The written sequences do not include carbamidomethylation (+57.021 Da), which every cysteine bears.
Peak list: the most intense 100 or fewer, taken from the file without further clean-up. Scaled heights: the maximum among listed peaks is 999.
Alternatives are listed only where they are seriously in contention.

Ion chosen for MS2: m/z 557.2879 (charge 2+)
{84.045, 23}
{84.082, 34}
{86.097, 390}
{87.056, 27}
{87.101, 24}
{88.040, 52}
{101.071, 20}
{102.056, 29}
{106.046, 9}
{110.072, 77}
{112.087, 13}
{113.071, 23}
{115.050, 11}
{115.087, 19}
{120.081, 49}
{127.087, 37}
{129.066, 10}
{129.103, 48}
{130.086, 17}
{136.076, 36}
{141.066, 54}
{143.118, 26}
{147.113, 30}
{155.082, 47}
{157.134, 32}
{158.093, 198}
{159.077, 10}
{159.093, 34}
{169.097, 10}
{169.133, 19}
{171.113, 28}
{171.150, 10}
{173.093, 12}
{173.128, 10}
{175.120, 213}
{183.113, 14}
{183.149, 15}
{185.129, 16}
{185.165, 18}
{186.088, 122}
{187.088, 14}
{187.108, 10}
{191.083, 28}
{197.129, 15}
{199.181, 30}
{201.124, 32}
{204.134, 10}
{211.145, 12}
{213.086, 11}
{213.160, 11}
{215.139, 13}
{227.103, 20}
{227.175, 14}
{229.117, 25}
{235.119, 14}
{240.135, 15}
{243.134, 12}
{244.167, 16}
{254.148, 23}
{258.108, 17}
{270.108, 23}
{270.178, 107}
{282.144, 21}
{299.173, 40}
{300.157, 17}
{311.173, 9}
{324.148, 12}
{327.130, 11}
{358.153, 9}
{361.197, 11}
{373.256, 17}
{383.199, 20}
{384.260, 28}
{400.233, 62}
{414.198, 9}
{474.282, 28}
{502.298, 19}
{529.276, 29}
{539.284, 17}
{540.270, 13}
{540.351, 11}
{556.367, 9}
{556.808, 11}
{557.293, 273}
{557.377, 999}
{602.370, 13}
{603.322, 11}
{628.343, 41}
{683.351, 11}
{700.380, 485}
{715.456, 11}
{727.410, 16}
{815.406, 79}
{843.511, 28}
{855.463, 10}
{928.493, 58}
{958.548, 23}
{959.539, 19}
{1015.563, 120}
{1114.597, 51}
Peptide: NALDPELWR
Conf.: 0.99
Elemental formula: C50H76N14O15 | Precursor mass error: -0.2 ppm | Explained intensity: 47% | Backbone bonds with an ion: 7 of 8 | Protein's organism: Streptomyces rimosus | Precursor neutral mass: 1112.561 Da | Residues the ladder does not order: N1-A2
Peak labels: E-H2O immonium 84.045, L/I immonium 86.097, a1 87.056, L/I immonium 13C 87.101, D immonium 88.040, E immonium 102.056, R-NH3 immonium 112.087, int. AL-CO 157.134, a2 158.093, W immonium 159.093, y1 175.120, int. AL 185.129, b2 186.088, int. LD-CO 201.124, int. DP 213.086, int. EL-CO 215.139, int. PE 227.103, int. LD 229.117, int. EL 243.134, b3-NH3 282.144, b3 299.173, int. ALD 300.157, y2 361.197, b4 414.198, y3 474.282, prec++ 557.293, y4 603.322, y5-NH3 683.351, y5 700.380, y6 815.406, y7 928.493

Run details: Species sampled: Streptomyces rimosus subsp. rimosus. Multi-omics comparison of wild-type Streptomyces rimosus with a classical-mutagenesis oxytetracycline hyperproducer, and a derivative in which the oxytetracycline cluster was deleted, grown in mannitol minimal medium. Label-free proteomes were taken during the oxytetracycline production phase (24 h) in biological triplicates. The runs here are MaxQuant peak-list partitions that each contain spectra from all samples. Recorded for this sample: material: cells. Proteins were subjected to digestion with trypsin. Instrument of acquisition: Q Exactive HF. The peak lists were processed by MaxQuant, which moves fragments of known charge to their 1+ m/z.